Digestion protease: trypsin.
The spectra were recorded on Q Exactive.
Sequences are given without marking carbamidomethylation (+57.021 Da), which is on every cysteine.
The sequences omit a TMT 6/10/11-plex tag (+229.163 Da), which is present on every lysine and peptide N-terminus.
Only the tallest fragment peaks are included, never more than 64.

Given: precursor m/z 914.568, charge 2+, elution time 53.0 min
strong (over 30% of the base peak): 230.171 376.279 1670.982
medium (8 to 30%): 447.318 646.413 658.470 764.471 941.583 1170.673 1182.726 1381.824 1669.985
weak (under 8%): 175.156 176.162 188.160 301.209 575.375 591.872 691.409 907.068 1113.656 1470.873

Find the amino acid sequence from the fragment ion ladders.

The precursor at m/z 914.568 with charge 2+ has a neutral mass of 1827.121 Da.

The y-ion series, read from the C-terminus, with a start of 19.018 (water plus a proton):
y1 376.279: +357.261 = K(+229.16)
y2 447.318: +71.039 = A
y3 575.375: +128.057 = Q
y4 646.413: +71.038 = A
y? 1113.656: +467.243 = a stretch that the mass alone does not identify
y? 1170.673: +57.017 = G
MH+ exceeds the last y ion by 657.46, corresponding to possibly A + K(+229.16), after taking off the terminal +229.16

b ladder from the N-terminus, baseline proton = 1.007:
b1 301.209: +300.202 = A with the terminal +229.16
b2 658.470: +357.261 = K(+229.16)
b? 941.583: +283.113 = possibly P + W
b? 1182.726: +241.143 = possibly L/I + Q
b? 1381.824: +199.098 = possibly A + Q
MH+ - H2O - last b ion: 428.29 = possibly A + K(+229.16)

Across the two ladders, b 941.583 to the complement of y 1113.656: 226.10 = possibly E + P

That gives AKG(226.10 Da)(241.143 Da)AQAK; these steps do not settle the rest.

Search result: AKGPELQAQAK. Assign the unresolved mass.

PE weighs 226.095, for the gap of 226.10.
LQ weighs 241.143, for the gap of 241.143.
The peptide's calculated mass is 1827.119 Da.

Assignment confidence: 0.99
Identified fragments:
  376.279 y1
  447.318 y2
  575.375 y3
  646.413 y4
  1113.656 y8
  1170.673 y9
  764.471 y10 2+
  301.209 b1
  658.470 b2
  941.583 b5
  1182.726 b7
  591.872 b7 2+
  1381.824 b9
  691.409 b9 2+
  230.171 cleaved tag